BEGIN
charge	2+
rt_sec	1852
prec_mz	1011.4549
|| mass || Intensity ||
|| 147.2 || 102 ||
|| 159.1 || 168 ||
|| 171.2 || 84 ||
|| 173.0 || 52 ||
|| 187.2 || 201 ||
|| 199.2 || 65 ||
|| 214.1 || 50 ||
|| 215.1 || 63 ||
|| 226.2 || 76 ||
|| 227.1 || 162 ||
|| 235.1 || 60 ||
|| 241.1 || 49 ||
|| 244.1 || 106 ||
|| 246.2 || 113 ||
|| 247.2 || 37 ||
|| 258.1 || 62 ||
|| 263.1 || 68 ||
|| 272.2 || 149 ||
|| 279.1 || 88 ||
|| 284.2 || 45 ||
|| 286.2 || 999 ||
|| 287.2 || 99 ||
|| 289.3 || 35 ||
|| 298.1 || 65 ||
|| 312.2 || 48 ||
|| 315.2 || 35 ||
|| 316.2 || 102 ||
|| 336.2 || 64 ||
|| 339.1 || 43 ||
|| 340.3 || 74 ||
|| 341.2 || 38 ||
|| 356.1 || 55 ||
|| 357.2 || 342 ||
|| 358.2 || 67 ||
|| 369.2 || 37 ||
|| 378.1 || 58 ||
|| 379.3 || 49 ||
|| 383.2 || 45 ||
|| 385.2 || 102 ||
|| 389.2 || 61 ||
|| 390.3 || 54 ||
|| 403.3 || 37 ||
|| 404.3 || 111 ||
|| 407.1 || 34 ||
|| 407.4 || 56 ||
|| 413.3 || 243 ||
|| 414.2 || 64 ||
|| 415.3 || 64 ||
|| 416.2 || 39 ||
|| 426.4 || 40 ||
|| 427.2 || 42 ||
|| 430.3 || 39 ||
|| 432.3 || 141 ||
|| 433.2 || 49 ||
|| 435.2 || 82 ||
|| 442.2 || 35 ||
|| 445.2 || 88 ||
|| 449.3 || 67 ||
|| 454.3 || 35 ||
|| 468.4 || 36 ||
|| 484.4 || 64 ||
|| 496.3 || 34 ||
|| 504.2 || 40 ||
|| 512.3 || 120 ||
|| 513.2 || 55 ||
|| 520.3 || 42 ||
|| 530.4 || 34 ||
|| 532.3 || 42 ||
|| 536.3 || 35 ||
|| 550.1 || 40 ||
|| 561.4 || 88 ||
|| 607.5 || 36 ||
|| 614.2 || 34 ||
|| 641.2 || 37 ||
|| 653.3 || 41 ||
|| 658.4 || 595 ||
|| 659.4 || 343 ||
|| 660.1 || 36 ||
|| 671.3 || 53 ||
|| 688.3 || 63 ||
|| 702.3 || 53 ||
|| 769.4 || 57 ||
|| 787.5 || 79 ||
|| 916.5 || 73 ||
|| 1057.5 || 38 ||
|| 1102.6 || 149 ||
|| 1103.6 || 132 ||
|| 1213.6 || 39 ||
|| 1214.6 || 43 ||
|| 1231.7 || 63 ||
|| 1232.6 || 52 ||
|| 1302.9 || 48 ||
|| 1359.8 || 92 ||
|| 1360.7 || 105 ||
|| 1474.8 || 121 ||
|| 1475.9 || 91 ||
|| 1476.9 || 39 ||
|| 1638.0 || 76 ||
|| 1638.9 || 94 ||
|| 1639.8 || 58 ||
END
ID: IGDVYDGAEGEEEPEWVK (confidence 99%)
PTMs: none; Intensity explained: 44%; Bonds covered: 14 of 17; Source protein: Reticulocalbin-3 (411647, A0A7M7R8D8); Position in protein: 223-240; Observed mass: 2020.895 Da; Peptide ends: one end was not made by the enzyme
Assignments: 286.2 (b3); 658.4 (y5); 357.2 (a4); 159.1 (Imm-W); 1102.6 (y9); 432.3 (y3); 1103.6 (y9 iso1); 1474.8 (y13); 246.2 (y2); 147.2 (y1); 385.2 (b4); 1359.8 (y12); 1475.9 (y13 iso1); 561.4 (y4); 171.2 (b2); 787.5 (y6); 916.5 (y7); 1231.7 (y10); 769.4 (y6-H2O); 702.3 (b7-H2O); 1232.6 (y10 iso1); 433.2 (y3 iso1); 1214.6 (y10-NH3); 520.3 (a5); 1213.6 (y10-H2O); 530.4 (b5-H2O)

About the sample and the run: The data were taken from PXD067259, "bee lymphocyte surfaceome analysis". Origin (species): Apis mellifera. Recorded for this sample: material: hemocytes; extract: cell-surface tryptic shaving peptides. Digest: trypsin. MS/MS on Orbitrap Exploris 240, fragmentation by HCD. Fragment masses are of low resolution, good to about 0.5 m/z.